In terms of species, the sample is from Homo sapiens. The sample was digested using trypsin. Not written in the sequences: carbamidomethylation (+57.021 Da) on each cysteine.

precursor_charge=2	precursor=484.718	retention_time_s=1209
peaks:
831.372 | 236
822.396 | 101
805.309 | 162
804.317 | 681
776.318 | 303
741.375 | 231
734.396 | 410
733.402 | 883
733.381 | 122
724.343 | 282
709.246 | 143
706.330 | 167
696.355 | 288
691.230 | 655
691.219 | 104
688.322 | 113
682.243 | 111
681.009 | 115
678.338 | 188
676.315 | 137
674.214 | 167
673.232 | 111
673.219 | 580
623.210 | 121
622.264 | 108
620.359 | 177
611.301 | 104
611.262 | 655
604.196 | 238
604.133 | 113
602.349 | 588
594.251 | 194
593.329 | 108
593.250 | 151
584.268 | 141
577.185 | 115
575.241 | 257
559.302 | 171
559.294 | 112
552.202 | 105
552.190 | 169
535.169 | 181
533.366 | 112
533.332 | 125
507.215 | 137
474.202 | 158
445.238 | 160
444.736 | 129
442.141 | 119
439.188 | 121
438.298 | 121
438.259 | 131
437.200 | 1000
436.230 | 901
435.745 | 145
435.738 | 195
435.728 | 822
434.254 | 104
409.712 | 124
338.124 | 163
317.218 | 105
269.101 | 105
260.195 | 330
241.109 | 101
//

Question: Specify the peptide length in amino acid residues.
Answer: 8 residues in total.

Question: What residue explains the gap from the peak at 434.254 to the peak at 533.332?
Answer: The spacing comes out at 99.078. That corresponds to valine (V), residue mass 99.068.

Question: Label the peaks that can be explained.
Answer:
260.195  y2 +IK
434.254  y4 +SS
533.332  y5 +V
831.372  y7 +MS[Phospho]
535.169  b4
709.246  b6 +SS
602.349  y6-H3PO4
733.381  y7-H3PO4
338.124  b3-H3PO4
437.200  b4-H3PO4
604.196  b5-H2O
611.262  b6-H3PO4
691.230  b6-H2O
724.343  b7-H3PO4
804.317  b7-H2O
241.109  a2
435.728  parent-H3PO4^2
436.230  parent-H3PO4^2 isotope

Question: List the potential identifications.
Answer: {"HMS[Phospho]VSSIK": "very high"}